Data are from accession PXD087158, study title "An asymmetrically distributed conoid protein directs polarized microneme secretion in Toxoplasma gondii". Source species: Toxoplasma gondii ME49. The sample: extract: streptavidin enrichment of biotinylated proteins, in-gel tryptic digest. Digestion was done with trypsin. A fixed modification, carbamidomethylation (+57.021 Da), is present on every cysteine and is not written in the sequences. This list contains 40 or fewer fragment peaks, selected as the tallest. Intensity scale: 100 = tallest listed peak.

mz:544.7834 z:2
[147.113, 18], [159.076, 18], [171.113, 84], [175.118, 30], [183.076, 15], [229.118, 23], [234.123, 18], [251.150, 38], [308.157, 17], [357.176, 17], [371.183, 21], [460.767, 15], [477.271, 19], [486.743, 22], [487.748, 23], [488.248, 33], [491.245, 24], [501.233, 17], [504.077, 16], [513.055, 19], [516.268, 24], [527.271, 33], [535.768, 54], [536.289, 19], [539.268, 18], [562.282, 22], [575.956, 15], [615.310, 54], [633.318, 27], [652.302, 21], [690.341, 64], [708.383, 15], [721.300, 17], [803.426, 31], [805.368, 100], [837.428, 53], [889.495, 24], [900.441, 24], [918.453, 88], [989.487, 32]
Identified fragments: 147.113: y1+, 491.245: y4+, 562.282: y5+, 633.318: y6+, 690.341: y7+, 805.368: y8+, 918.453: y9+, 989.487: y10+, 171.113: b2+, 615.310: y6-H2O+, 308.157: y6-H2O++, 900.441: y9-H2O+, 159.076: int(AS), 229.118: int(LD), 357.176: int(ALDG)
Call: VALDGAASEQK [99%]
Modified residues: none; Calculated monoisotopic mass: 1087.5510 Da; Error: +1.2 ppm; Matched intensity: 50%; Bond coverage: 8 of 10; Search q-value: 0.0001; Stretches of unproven order: S8-Q10